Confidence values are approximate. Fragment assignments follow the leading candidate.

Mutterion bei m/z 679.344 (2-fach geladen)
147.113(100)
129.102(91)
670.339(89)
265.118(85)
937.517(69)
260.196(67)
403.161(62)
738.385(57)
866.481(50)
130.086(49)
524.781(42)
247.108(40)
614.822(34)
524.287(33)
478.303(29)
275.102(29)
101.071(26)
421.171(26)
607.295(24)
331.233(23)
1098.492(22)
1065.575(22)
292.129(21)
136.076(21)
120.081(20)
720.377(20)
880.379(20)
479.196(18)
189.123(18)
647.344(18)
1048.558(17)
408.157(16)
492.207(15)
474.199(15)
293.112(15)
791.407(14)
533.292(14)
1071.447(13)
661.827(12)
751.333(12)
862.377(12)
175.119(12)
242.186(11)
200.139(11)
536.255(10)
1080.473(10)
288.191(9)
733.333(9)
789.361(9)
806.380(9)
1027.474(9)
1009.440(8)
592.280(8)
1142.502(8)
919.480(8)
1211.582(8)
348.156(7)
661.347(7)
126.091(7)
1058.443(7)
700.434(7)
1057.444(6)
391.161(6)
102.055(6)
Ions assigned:
mz,ion
147.113,y1 +K
260.196,y2 +L
331.233,y3 +A
478.303,y4 +F
738.385,y6 +ME
866.481,y7 +K
937.517,y8 +A
1065.575,y9 +Q
533.292,y9(2+)
614.822,y10(2+) +Y
293.112,b2 +EY
421.171,b3 +Q
492.207,b4 +A
880.379,b7 +KME
1098.492,b9 +FA
1211.582,b10 +L
129.102,y1-H2O
130.086,y1-NH3
242.186,y2-H2O
720.377,y6-H2O
1048.558,y9-NH3
524.287,y9-H2O(2+)
524.781,y9-NH3(2+)
275.102,b2-H2O
403.161,b3-H2O
474.199,b4-H2O
733.333,b6-H2O
862.377,b7-H2O
1009.440,b8-H2O
1080.473,b9-H2O
102.055,a1
265.118,a2
670.339,parent-H2O(2+)
200.139,int. AK
292.129,int. YQ
348.156,int. EFA
408.157,int. MEF
479.196,int. MEFA
536.255,int. KMEF
101.071,imm. Q
120.081,imm. F
136.076,imm. Y
Top hit: EYQAKMEFALK
Match confidence: very strong
PTMs: none; Chemical formula: C62H96N14O18S; Calculated monoisotopic mass: 1356.6748 Da; Share of listed intensity explained: 83%; Cleavages seen: 9 of 10; Observed mass: 1356.673 Da; Stretches of unproven order: M6-E7

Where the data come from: The sample: run type: standard. Tandem mass spectra were obtained by HCD. The peptides are synthetic standards.